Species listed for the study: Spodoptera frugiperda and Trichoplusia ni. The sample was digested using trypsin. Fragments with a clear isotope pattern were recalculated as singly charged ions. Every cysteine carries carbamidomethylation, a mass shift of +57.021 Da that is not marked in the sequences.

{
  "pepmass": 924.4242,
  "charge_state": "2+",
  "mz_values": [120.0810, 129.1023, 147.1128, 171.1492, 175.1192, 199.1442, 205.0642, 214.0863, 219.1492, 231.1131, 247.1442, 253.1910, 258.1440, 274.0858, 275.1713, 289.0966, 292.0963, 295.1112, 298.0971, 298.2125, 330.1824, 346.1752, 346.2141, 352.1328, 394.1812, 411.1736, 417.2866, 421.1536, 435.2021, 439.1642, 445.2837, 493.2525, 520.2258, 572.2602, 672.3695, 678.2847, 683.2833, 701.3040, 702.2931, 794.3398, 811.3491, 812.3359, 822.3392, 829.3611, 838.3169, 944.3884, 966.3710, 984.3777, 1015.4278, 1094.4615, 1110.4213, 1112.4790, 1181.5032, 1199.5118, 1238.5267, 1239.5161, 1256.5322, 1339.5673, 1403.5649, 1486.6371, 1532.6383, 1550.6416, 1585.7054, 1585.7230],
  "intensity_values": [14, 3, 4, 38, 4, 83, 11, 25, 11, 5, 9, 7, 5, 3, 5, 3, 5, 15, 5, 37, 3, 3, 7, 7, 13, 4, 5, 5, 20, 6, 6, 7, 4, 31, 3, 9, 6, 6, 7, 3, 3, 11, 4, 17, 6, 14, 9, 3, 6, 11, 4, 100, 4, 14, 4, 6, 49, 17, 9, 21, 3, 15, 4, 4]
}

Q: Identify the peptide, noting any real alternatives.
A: VVVFM[Oxidation]GSPADQEHCQK 0.99

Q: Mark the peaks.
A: {"120.0810": "imm(F)", "129.1023": "y1-H2O", "147.1128": "y1", "171.1492": "a2", "199.1442": "b2", "205.0642": "internal M[Oxidation]G", "219.1492": "internal VF-CO", "247.1442": "internal VF", "258.1440": "y2-NH3", "274.0858": "internal M[Oxidation]GS-H2O", "275.1713": "y2", "289.0966": "internal CQ", "292.0963": "internal M[Oxidation]GS", "295.1112": "internal FM[Oxidation]", "298.0971": "internal HC", "298.2125": "b3", "346.2141": "internal VVF", "352.1328": "internal FM[Oxidation]G", "394.1812": "internal VFM[Oxidation]", "417.2866": "a4", "435.2021": "y3", "439.1642": "internal FM[Oxidation]GS", "445.2837": "b4", "572.2602": "y4", "672.3695": "b7-CH4SO", "678.2847": "internal PADQEH", "701.3040": "y5", "702.2931": "y12²⁺", "811.3491": "y6-H2O", "812.3359": "y6-NH3", "829.3611": "y6", "944.3884": "y7", "1015.4278": "y8", "1094.4615": "y9-H2O", "1112.4790": "y9", "1181.5032": "y10-H2O", "1199.5118": "y10", "1238.5267": "y11-H2O", "1239.5161": "y11-NH3", "1256.5322": "y11", "1339.5673": "y12-CH4SO", "1403.5649": "y12", "1486.6371": "y13-CH4SO", "1532.6383": "y13-H2O", "1550.6416": "y13", "1585.7054": "y14-CH4SO"}

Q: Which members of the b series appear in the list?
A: b2, b3 and b4.

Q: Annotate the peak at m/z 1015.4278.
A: The peak at m/z 1015.4278 is assigned to y8, which represents the last 8 residues (ADQEHCQK), charge 1+.

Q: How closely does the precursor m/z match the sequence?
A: Computed m/z 924.4244, giving -0.2 ppm error.

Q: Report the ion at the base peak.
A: Peak at m/z 1112.4790, assigned y9: the last 9 residues (PADQEHCQK), charge 1+.